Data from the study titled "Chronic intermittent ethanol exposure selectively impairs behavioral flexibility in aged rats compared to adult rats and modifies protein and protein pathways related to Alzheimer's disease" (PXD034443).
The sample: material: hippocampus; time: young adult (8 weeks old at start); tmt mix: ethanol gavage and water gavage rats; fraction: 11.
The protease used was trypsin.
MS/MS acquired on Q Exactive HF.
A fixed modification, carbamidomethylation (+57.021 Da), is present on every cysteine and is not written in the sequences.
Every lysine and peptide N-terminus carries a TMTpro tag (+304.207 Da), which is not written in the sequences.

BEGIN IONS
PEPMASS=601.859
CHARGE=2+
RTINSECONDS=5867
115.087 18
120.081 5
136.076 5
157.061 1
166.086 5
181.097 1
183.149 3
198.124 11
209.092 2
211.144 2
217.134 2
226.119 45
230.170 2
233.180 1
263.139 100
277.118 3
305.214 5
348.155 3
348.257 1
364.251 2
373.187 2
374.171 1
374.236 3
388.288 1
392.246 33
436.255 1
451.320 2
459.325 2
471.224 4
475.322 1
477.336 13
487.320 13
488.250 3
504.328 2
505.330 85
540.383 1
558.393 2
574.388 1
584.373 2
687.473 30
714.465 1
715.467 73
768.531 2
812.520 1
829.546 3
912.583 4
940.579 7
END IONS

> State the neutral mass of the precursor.
Take the m/z, subtract 1.00728, multiply what remains by 2, and you get 1201.703 Da.

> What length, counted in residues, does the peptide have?
8 amino acid residues.

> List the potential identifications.
SIPIPQPF
Chance of being right: 99%

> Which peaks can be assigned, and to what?
263.139 y2; 505.330 b2; 715.467 b4; 226.119 int(PQ); 392.246 b1; 687.473 a4; 487.320 b2-18; 477.336 a2; 198.124 int(PQ-28); 940.579 b6; 166.086 y1; 305.214 intact tag; 120.081 imm. F; 471.224 y4-17; 912.583 a6; 488.250 y4; 183.149 int(IP-28); 373.187 y3-18; 364.251 a1; 211.144 int(IP); 584.373 b3-18; 436.255 int(PIPQ); 374.171 y3-17; 574.388 a3; 812.520 b5